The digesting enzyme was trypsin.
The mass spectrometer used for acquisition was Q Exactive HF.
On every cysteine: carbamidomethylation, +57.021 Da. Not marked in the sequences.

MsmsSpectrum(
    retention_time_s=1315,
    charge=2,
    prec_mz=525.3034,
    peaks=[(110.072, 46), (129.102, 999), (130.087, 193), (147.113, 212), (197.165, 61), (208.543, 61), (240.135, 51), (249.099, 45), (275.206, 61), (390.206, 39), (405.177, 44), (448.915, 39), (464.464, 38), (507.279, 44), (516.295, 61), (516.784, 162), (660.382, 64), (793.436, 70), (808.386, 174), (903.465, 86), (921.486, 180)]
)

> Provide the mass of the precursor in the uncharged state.
Evaluating 2 × (m/z − 1.00728) gives 1048.592 Da.

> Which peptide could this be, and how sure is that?
KQEFLEKK
Posterior probability: 0.98
Other contenders: none

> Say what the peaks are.
y(1)-H2O 129.102; y(1)-NH3 130.087; y(1) 147.113; b(2)-NH3 240.135; y(2) 275.206; internal-QEF 405.177; prec-H2O^2+ 516.295; prec-NH3^2+ 516.784; y(6) 793.436; y(7) 921.486